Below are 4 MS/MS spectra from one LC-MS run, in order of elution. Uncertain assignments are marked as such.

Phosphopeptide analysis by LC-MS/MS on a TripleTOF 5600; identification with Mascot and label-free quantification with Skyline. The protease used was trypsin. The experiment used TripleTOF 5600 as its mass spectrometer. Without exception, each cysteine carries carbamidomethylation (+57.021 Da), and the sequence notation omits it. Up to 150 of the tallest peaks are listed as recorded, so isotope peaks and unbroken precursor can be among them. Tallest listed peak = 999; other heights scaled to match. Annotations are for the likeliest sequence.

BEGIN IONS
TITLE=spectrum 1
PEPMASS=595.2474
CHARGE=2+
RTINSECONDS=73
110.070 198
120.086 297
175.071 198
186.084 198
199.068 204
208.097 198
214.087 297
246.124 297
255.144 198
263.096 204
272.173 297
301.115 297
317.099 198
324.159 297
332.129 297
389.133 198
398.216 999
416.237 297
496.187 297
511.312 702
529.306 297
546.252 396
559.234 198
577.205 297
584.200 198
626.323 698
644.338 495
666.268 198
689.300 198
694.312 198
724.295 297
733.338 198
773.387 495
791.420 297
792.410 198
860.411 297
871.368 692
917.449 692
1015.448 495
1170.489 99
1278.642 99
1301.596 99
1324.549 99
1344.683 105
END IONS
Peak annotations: y4-H3PO4 at 398.216, y6-H3PO4 at 626.323, y7 at 871.368, y9-H3PO4 at 917.449, y7-H3PO4 at 773.387, precursor-H3PO4^2 at 546.252, y2 at 272.173, b4-H2O at 301.115, y4 at 496.187, y6 at 724.295, y8-H3PO4 at 860.411, b2 at 175.071, y2-NH3 at 255.144, b7 at 694.312
Putative peptide: SSGSFDLGS[Phospho]PR - firm, 99%

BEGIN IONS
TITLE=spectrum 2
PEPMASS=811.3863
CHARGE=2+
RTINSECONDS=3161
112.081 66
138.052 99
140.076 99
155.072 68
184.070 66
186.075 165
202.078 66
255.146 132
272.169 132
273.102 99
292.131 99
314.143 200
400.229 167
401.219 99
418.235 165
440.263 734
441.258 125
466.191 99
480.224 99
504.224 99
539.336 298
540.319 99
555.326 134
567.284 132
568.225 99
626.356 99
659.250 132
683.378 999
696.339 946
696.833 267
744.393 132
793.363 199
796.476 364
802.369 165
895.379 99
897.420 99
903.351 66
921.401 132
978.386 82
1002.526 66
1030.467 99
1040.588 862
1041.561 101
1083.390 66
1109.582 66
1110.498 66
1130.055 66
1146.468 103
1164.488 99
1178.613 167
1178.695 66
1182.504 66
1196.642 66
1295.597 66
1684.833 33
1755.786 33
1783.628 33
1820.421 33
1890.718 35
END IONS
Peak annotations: y7 at 683.378, y13^2 at 696.339, y10 at 1040.588, y4 at 440.263, y8 at 796.476, y5 at 539.336, precursor-H2O^2 at 802.369, y2-NH3 at 255.146, y2 at 272.169, y6 at 626.356, b11-H2O at 1164.488, b9-H2O at 978.386, b11 at 1182.504, y12-H3PO4 at 1196.642
Putative peptide: ETPSS[Phospho]PFLGSVPAPR - fair, 70%; ETPS[Phospho]SPFLGSVPAPR - speculative, 30%
The site of the modification is ambiguous.

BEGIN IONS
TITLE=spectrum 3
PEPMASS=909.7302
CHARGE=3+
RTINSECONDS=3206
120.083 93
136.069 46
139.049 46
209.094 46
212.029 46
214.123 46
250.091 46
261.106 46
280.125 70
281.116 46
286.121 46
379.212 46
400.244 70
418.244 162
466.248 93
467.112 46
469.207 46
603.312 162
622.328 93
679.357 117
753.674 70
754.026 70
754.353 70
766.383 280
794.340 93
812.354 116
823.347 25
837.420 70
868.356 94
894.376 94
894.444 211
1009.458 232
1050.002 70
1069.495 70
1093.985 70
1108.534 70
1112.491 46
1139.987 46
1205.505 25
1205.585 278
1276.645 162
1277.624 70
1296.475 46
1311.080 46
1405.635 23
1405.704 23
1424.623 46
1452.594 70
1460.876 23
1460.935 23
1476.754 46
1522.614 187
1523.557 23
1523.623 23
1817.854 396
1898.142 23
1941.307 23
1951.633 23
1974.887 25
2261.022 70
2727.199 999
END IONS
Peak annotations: precursor at 2727.199, y7 at 766.383, y12 at 1205.585, y10 at 1009.458, y9 at 894.444, b14 at 1522.614, y13 at 1276.645, y6 at 679.357, b8 at 868.356, imm(F) at 120.083, y3 at 466.248, y5 at 622.328, y21^2 at 1050.002, y8 at 837.420, y11 at 1108.534, b14-H3PO4 at 1424.623, b14+i at 1523.623
Putative peptide: LNSFS[Phospho]PAAMHDAEAPVDGASGGVYQR - fair, 70%; LNS[Phospho]FSPAAMHDAEAPVDGASGGVYQR - speculative, 20%
The site of the modification is ambiguous.

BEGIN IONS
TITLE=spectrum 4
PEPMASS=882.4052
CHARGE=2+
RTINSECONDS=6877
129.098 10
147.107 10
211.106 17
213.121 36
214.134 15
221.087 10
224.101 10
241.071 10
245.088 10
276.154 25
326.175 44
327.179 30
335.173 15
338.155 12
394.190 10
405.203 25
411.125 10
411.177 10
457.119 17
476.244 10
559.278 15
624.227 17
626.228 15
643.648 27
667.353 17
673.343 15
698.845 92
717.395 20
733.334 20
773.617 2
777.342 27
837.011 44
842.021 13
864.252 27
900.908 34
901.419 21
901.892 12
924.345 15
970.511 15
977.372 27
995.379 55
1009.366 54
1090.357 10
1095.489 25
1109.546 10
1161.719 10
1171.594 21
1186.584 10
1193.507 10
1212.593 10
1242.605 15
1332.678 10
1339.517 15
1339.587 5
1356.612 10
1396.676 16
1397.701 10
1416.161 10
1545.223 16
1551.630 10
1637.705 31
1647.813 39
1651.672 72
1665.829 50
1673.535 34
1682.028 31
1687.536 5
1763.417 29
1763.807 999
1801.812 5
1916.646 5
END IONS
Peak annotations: precursor at 1763.807, y12^2 at 698.845, y3 at 405.203, y2 at 276.154, y9 at 1171.594, y12 at 1396.676, y8-CH4SO at 970.511, y10 at 1242.605, b11 at 1212.593, y12-CH4SO at 1332.678
Putative peptide: LSS[Phospho]PGAHLQIQM[Oxidation]EEK - tentative, 60%; LS[Phospho]SPGAHLQIQM[Oxidation]EEK - speculative, 30%
The site of the modification is ambiguous.